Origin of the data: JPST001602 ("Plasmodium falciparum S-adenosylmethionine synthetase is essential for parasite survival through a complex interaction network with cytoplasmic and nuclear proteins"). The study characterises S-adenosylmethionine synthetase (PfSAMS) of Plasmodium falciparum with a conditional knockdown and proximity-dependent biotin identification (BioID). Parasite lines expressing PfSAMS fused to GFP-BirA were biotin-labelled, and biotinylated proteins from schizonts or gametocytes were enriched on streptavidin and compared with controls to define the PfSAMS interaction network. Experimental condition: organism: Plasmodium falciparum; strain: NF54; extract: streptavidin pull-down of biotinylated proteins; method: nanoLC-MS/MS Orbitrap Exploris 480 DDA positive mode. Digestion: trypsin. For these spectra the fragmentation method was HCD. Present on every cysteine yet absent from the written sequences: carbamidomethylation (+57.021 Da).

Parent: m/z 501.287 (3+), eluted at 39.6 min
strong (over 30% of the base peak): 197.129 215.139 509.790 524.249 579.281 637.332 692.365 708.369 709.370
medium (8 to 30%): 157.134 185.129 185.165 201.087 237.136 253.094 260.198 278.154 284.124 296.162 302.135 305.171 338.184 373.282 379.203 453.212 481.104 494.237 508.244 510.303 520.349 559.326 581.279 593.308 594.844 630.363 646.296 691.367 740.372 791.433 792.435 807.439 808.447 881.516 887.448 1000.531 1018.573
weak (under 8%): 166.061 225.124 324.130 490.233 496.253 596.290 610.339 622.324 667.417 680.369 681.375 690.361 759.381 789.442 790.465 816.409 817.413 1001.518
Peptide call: EIAAVHDVFFLIK - 0.99
Intensity explained: 21%; Bonds covered: 9 of 12; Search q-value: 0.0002; Order taken from the database: E1-I2, D7-V8, I12-K13
What each peak is:
* 509.790 = y8++
* 215.139 = a2
* 881.516 = y7
* 630.363 = y11++
* 260.198 = y2
* 1018.573 = y8
* 594.844 = y10++
* 520.349 = y4
* 296.162 = b3-H2O
* 373.282 = y3
* 559.326 = y9++
* 667.417 = y5
* 225.124 = b2-H2O
Further peaks fit a co-eluting peptide: SLHDALAVLAETMK (3+, m/z 500.27): y2 278.154, b3 338.184, y3 379.203, b4 453.212, y4 508.244, b5 524.249, y5 579.281, b6 637.332, y6 692.365, b7 708.369, y7 791.433, b8 807.439